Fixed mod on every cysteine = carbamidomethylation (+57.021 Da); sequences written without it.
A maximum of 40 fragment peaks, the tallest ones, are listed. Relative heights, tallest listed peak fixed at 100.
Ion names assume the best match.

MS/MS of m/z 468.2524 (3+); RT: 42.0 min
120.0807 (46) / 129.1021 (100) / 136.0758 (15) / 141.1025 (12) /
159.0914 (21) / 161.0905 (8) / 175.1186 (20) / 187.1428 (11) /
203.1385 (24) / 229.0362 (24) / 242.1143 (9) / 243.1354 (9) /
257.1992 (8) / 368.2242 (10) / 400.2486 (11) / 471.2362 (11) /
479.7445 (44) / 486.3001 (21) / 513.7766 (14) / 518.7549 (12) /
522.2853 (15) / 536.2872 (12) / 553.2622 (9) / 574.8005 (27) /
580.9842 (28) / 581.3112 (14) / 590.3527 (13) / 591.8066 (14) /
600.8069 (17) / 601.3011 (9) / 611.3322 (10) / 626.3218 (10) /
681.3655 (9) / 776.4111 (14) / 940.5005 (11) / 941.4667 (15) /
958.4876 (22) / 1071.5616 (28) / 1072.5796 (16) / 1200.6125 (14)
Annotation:
* 203.14 = y2
* 257.20 = b2
* 129.10 = b2++
* 958.49 = b8
* 479.74 = b8++
* 1071.56 = b9
* 536.29 = b9++
* 1200.61 = b10
* 600.81 = b10++
* 941.47 = b8-NH3
* 471.24 = b8-NH3++
* 591.81 = b10-H2O++
* 243.14 = internal LE
Proposed peptide: KKLQEESDLELA
Match confidence: high
Modified residues: none; Elemental formula: C60H103N15O23; Precursor error: +0.2 ppm; Explained intensity: 43%; Bonds covered: 4 of 11; Protein: Eukaryotic translation initiation factor 3 subunit J (EIF3J, O75822); Location: 121-132; Species: Homo sapiens

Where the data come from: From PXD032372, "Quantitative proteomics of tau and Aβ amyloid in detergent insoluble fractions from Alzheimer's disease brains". Organism(s): Homo sapiens. Cleavage enzyme: Lys-N. Instrument: Orbitrap Eclipse; fragmentation: HCD.